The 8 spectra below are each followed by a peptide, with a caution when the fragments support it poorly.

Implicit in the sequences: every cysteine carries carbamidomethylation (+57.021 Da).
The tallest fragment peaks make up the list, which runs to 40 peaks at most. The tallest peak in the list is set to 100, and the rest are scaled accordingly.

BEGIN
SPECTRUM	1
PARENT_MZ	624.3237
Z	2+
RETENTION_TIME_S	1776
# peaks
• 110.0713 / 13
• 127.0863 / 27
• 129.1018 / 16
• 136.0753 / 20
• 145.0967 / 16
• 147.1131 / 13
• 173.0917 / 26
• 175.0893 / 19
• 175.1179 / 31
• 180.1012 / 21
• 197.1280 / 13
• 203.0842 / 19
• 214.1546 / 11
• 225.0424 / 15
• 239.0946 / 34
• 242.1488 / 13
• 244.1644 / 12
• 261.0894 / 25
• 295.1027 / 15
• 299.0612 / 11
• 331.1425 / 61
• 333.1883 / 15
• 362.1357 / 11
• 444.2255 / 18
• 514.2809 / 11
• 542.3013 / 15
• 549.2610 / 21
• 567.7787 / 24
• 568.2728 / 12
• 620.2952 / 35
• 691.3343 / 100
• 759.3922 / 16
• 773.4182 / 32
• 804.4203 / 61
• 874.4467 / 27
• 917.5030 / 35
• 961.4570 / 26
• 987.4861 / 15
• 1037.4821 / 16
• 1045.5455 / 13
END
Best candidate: AMQLIAASEGTR, 99%
Elemental formula: C51H90N16O18S
Monoisotopic mass: 1246.6340 Da
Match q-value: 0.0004
Assigned peaks: 175.1179 -> y(1); 333.1883 -> y(3); 549.2610 -> y(5); 620.2952 -> y(6); 691.3343 -> y(7); 804.4203 -> y(8); 917.5030 -> y(9); 203.0842 -> b(2); 331.1425 -> b(3); 444.2255 -> b(4); 514.2809 -> y(10)-18^2; 175.0893 -> a(2); 214.1546 -> int QL-28; 242.1488 -> int QL

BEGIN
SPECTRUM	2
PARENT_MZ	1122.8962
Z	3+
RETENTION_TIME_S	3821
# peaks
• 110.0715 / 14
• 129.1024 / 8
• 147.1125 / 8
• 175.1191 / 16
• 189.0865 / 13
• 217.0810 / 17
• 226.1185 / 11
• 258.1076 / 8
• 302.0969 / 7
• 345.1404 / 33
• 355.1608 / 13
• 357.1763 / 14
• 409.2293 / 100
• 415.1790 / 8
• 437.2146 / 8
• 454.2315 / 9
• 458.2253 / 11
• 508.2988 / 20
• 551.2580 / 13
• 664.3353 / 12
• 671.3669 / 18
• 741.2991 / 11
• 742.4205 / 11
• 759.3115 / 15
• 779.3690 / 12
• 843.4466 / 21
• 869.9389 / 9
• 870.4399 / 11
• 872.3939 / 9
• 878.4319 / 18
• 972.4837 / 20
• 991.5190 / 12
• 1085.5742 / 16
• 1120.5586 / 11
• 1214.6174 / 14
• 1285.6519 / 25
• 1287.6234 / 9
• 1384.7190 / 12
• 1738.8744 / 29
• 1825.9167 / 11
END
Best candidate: SEQLDDAIAAVDLSLSPQEVAELETAYVPHR, 99%
Elemental formula: C146H232N38O53
Monoisotopic mass: 3365.6627 Da
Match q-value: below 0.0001
Assigned peaks: 175.1191 -> y(1); 409.2293 -> y(3); 508.2988 -> y(4); 671.3669 -> y(5); 843.4466 -> y(7); 972.4837 -> y(8); 1085.5742 -> y(9); 1214.6174 -> y(10); 1285.6519 -> y(11); 1384.7190 -> y(12); 1738.8744 -> y(15); 869.9389 -> y(15)^2; 1825.9167 -> y(16); 217.0810 -> b(2); 345.1404 -> b(3); 458.2253 -> b(4); 759.3115 -> b(7); 872.3939 -> b(8); 741.2991 -> b(7)-18; 189.0865 -> a(2); 226.1185 -> int PQ; 258.1076 -> int EQ; 302.0969 -> int DDA; 355.1608 -> int PQE; 357.1763 -> int QLD; 415.1790 -> int LDDA; 454.2315 -> int PQEV; 110.0715 -> H immonium; 870.4399 -> y(15)^2 isotope

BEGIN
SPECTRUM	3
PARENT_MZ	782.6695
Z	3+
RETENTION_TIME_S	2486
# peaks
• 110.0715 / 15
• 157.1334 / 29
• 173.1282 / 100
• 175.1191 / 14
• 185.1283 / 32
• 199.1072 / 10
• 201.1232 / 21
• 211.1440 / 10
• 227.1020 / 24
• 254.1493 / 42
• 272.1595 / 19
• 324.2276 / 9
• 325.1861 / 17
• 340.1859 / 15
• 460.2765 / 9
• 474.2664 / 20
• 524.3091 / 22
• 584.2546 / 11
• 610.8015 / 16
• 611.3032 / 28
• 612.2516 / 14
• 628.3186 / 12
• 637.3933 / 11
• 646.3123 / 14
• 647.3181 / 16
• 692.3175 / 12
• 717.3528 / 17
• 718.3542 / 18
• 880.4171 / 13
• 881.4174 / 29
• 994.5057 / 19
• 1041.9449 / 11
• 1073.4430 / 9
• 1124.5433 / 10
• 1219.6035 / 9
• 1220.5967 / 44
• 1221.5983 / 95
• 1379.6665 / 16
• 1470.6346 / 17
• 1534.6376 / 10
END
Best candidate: TVSNSWHPEEWGEDSPWM(+15.99)R, 90%
Elemental formula: C103H140N28O34S
Monoisotopic mass: 2344.9807 Da
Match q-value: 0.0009
Assigned peaks: 175.1191 -> y(1); 692.3175 -> y(5); 1534.6376 -> y(12); 1073.4430 -> y(17)^2; 201.1232 -> b(2); 584.2546 -> b(10)^2; 628.3186 -> y(5)-64; 1470.6346 -> y(12)-64; 173.1282 -> a(2); 110.0715 -> H immonium

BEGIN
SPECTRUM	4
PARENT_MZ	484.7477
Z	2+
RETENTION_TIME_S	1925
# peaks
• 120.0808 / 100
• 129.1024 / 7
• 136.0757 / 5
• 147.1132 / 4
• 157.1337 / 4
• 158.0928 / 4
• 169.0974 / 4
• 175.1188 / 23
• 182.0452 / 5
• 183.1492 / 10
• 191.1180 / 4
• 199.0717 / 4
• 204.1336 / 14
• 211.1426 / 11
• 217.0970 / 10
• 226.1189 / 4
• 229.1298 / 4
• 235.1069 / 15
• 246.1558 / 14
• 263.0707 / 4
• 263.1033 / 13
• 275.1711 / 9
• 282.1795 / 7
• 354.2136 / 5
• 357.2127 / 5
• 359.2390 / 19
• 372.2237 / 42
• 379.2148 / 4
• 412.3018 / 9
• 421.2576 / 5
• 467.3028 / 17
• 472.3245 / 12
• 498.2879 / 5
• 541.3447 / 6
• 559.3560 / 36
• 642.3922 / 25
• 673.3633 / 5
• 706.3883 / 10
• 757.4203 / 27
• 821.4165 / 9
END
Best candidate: FDM(+15.99)SLLAR, 99%
Elemental formula: C42H69N11O13S
Monoisotopic mass: 967.4797 Da
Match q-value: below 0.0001
Assigned peaks: 175.1188 -> y(1); 246.1558 -> y(2); 359.2390 -> y(3); 472.3245 -> y(4); 559.3560 -> y(5); 706.3883 -> y(6); 821.4165 -> y(7); 263.1033 -> b(2); 158.0928 -> y(1)-17; 229.1298 -> y(2)-17; 541.3447 -> y(5)-18; 642.3922 -> y(6)-64; 757.4203 -> y(7)-64; 235.1069 -> a(2); 263.0707 -> int DM(+15.99); 120.0808 -> F immonium

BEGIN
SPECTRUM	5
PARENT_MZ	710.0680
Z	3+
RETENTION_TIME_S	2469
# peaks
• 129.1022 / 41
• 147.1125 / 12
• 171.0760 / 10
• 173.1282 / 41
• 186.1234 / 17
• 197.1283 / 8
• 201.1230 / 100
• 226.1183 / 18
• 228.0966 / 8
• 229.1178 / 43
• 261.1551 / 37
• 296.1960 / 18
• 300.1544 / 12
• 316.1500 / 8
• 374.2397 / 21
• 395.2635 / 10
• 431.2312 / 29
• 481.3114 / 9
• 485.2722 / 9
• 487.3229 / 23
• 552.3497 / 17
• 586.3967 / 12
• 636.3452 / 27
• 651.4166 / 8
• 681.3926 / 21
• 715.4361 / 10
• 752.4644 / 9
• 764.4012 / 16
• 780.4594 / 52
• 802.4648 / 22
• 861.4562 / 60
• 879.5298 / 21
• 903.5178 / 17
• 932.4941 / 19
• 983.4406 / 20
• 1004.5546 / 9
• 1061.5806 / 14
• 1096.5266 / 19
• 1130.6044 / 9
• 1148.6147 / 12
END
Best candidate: DLAGKPVVVTSGTTSEVLLNK, 99%
Elemental formula: C93H162N24O32
Monoisotopic mass: 2127.1787 Da
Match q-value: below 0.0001
Assigned peaks: 147.1125 -> y(1); 261.1551 -> y(2); 374.2397 -> y(3); 487.3229 -> y(4); 586.3967 -> y(5); 715.4361 -> y(6); 802.4648 -> y(7); 903.5178 -> y(8); 1004.5546 -> y(9); 1061.5806 -> y(10); 1148.6147 -> y(11); 229.1178 -> b(2); 300.1544 -> b(3); 485.2722 -> b(5); 681.3926 -> b(7); 780.4594 -> b(8); 879.5298 -> b(9); 129.1022 -> y(1)-18; 1130.6044 -> y(11)-18; 201.1230 -> a(2); 752.4644 -> a(8); 186.1234 -> int GK; 197.1283 -> int PV; 296.1960 -> int PVV; 316.1500 -> int SEV; 395.2635 -> int PVVV

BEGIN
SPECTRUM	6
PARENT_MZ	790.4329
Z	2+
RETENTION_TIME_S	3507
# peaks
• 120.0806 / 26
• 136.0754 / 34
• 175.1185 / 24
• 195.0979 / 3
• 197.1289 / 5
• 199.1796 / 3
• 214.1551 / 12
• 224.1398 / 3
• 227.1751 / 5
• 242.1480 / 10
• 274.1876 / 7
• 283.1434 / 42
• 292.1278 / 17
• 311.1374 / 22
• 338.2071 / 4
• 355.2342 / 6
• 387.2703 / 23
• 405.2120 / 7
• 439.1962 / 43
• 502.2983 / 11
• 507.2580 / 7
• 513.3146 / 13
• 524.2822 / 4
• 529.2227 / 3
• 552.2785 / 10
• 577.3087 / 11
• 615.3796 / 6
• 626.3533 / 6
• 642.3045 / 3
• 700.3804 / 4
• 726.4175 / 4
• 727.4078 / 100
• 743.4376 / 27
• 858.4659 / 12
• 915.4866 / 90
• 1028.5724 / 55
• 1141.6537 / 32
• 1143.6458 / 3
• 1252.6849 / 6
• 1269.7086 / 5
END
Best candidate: FYQLLGDQLDIVR, 99%
Elemental formula: C73H114N18O21
Monoisotopic mass: 1578.8406 Da
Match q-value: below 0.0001
Assigned peaks: 175.1185 -> y(1); 274.1876 -> y(2); 387.2703 -> y(3); 502.2983 -> y(4); 615.3796 -> y(5); 743.4376 -> y(6); 858.4659 -> y(7); 915.4866 -> y(8); 1028.5724 -> y(9); 1141.6537 -> y(10); 1269.7086 -> y(11); 311.1374 -> b(2); 439.1962 -> b(3); 552.2785 -> b(4); 726.4175 -> y(6)-17; 1252.6849 -> y(11)-17; 626.3533 -> y(11)-18^2; 283.1434 -> a(2); 524.2822 -> a(4); 199.1796 -> int LL-28; 214.1551 -> int QL-28; 227.1751 -> int LL; 242.1480 -> int QL; 292.1278 -> int YQ; 355.2342 -> int QLL; 405.2120 -> int YQL; 120.0806 -> F immonium; 136.0754 -> Y immonium

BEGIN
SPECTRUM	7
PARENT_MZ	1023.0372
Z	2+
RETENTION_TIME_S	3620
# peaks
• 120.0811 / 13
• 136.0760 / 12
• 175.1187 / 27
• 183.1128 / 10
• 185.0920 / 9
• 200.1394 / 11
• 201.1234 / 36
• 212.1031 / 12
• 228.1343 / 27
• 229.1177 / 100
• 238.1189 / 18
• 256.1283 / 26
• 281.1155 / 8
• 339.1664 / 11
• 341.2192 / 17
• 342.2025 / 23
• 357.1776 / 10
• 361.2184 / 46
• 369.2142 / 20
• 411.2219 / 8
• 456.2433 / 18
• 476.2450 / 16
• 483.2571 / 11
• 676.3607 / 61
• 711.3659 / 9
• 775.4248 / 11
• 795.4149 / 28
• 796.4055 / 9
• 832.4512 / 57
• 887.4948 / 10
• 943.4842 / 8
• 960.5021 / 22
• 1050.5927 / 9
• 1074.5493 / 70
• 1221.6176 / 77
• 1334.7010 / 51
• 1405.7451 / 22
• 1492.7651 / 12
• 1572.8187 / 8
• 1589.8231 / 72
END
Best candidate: VELNPSALFNQGVSLDSVR, 99%
Elemental formula: C89H145N25O30
Monoisotopic mass: 2044.0589 Da
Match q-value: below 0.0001
Assigned peaks: 175.1187 -> y(1); 361.2184 -> y(3); 476.2450 -> y(4); 676.3607 -> y(6); 775.4248 -> y(7); 832.4512 -> y(8); 960.5021 -> y(9); 1074.5493 -> y(10); 1221.6176 -> y(11); 1334.7010 -> y(12); 1405.7451 -> y(13); 1492.7651 -> y(14); 1589.8231 -> y(15); 795.4149 -> y(15)^2; 229.1177 -> b(2); 342.2025 -> b(3); 456.2433 -> b(4); 711.3659 -> b(7); 943.4842 -> y(9)-17; 201.1234 -> a(2); 185.0920 -> int PS; 200.1394 -> int LN-28; 212.1031 -> int NP; 228.1343 -> int LN; 238.1189 -> int PSA-18; 256.1283 -> int PSA; 339.1664 -> int ELN-18; 357.1776 -> int ELN; 369.2142 -> int PSAL; 120.0811 -> F immonium

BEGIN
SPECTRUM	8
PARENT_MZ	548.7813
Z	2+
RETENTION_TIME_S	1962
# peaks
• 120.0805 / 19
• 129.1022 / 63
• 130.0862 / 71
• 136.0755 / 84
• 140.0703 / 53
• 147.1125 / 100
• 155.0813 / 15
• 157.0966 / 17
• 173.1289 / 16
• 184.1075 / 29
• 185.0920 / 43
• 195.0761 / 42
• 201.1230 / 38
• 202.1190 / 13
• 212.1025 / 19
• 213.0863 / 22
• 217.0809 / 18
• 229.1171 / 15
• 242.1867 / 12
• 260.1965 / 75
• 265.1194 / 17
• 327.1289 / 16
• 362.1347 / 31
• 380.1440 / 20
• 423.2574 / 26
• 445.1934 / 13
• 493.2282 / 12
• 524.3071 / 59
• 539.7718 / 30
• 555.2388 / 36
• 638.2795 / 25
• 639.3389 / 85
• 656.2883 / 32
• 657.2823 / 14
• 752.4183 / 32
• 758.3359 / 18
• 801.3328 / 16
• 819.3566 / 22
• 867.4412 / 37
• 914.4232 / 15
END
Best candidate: QTDIDTYLK, 50%; alternatively QTDLDTYLK, 50%
Assigned peaks (first sequence): 147.1125 -> y(1); 260.1965 -> y(2); 423.2574 -> y(3); 524.3071 -> y(4); 639.3389 -> y(5); 752.4183 -> y(6); 867.4412 -> y(7); 129.1022 -> y(1)-18; 130.0862 -> y(1)-17; 242.1867 -> y(2)-18; 212.1025 -> b(2)-18; 213.0863 -> b(2)-17; 327.1289 -> b(3)-18; 555.2388 -> b(5)-18; 656.2883 -> b(6)-18; 819.3566 -> b(7)-18; 202.1190 -> a(2); 539.7718 -> p-18^2; 201.1230 -> int DI-28; 217.0809 -> int TD; 229.1171 -> int DI; 265.1194 -> int TY; 362.1347 -> int DTY-18; 380.1440 -> int DTY; 445.1934 -> int TDID; 493.2282 -> int IDTY; 136.0755 -> Y immonium

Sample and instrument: The peptides come from proteins digested with trypsin. The mass spectrometer used was Q Exactive, with HCD as the fragmentation method.